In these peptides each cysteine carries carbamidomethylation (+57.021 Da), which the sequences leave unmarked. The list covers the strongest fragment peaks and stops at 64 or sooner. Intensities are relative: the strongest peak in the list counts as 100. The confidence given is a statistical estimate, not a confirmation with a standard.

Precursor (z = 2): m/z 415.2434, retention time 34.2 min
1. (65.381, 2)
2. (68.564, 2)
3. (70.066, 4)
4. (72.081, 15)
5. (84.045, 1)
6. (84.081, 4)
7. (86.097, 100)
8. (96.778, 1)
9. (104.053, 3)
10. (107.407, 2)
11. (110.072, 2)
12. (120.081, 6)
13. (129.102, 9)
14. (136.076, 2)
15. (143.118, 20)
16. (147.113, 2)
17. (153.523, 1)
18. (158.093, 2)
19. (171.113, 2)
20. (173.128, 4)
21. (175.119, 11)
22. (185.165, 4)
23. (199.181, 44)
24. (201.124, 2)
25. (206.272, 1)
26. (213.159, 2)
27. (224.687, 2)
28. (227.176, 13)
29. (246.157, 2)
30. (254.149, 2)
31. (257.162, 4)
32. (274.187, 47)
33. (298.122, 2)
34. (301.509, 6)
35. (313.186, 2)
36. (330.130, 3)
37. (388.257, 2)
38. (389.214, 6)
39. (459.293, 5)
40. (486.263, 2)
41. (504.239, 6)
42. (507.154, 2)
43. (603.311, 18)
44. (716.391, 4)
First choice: LLVDDVR (confidence 50%); else ILVDDVR (confidence 50%)
Mass alone cannot separate the I and L versions.
Neutral mass: 828.472 Da
Interpreted peaks under the best match: y1 (175.12), y2 (274.19), y3 (389.21), y4 (504.24), y5 (603.31), y6 (716.39), b2 (227.18), y1-NH3 (158.09), y2-NH3 (257.16), a2 (199.18), internal-LV-CO (185.17), internal-LV (213.16), internal-VDD (330.13), imm(V) (72.08), imm(L/I) (86.10)

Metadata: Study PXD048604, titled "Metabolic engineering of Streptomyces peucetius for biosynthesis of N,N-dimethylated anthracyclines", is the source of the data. Species: Streptomyces peucetius subsp. caesius. Digestion protease: trypsin. MS2 spectra: HCD, acquired on Q Exactive HF.